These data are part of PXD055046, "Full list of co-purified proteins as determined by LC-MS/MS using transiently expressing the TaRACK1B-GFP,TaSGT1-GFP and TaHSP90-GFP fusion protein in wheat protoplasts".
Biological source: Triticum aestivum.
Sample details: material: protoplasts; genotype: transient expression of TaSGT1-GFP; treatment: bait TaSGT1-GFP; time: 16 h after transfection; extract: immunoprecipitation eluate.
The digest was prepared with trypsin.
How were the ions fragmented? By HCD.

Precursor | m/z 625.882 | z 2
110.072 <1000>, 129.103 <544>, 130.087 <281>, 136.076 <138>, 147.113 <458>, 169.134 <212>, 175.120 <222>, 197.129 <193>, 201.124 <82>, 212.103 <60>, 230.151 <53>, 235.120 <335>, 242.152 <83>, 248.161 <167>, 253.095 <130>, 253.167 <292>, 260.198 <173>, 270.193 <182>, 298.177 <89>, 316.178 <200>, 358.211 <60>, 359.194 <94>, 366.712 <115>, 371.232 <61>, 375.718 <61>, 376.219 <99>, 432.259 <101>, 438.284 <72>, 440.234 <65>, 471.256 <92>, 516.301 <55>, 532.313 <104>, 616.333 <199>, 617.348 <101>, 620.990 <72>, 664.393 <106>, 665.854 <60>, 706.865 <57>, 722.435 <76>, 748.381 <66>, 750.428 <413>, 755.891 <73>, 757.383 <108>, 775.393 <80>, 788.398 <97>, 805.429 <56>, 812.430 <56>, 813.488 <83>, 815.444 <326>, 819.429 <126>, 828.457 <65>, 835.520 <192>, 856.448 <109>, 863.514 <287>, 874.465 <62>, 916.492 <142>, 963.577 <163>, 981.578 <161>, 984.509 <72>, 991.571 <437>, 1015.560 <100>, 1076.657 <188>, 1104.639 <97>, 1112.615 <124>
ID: IRPAPSQLQIK, 0.99
Mods: none; Chemical formula: C56H99N17O15; Theoretical neutral mass: 1249.7507 Da; Matched intensity: 41%; Bond coverage: 6 of 10; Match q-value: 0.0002; Stretches of unproven order: I1-R2, P3-A4, P5-Q7
Peak assignments: y1 at 147.113 | y2 at 260.198 | y7 at 813.488 | y9 at 981.578 | b2 at 270.193 | b4 at 438.284 | b7 at 750.428 | b7²⁺ at 375.718 | b8 at 863.514 | b8²⁺ at 432.259 | b9 at 991.571 | y1-H2O at 129.103 | y1-NH3 at 130.087 | y3-NH3 at 371.232 | b2-NH3 at 253.167 | b7-H2O²⁺ at 366.712 | a7 at 722.435 | a8 at 835.520 | a9 at 963.577